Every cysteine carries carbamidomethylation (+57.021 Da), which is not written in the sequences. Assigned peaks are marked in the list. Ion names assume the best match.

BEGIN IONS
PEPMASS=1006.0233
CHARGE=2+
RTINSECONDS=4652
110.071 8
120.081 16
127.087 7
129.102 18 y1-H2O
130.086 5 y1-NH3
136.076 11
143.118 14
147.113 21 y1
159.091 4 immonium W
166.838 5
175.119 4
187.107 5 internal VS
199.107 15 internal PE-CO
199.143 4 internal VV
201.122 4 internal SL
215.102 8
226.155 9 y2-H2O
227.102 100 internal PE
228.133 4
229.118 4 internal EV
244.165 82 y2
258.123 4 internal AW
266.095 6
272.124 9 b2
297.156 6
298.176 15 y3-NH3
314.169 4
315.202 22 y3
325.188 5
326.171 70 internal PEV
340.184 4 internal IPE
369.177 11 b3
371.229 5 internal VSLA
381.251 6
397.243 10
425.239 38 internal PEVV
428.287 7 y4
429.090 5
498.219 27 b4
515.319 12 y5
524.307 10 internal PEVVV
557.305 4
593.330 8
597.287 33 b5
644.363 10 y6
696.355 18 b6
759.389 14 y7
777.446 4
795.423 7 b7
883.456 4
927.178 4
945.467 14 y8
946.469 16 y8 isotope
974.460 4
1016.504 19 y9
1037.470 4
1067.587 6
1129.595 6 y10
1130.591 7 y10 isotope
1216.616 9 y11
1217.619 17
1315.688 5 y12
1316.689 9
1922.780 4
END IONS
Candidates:
#1 [+43.0058]-DIPEVVVSLAWDESLAPK, near certain, 99%
Chemical formula: C91H143N21O30 | Calculated mass: 2010.0310 Da | Mass error: +0.5 ppm | Matched intensity: 78% | Cleavages seen: 16 of 17 | Order not fixed by the main ion series: D1-I2

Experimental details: organism=Homo sapiens. Experimental condition: clinical group: histologically normal; time: adult; material: CD4+ T cells; extract: SDS-PAGE gel protein fractionation; method: gel fractionation, LTQ Orbitrap Velos; fraction: 04. Method used for fragmentation: HCD.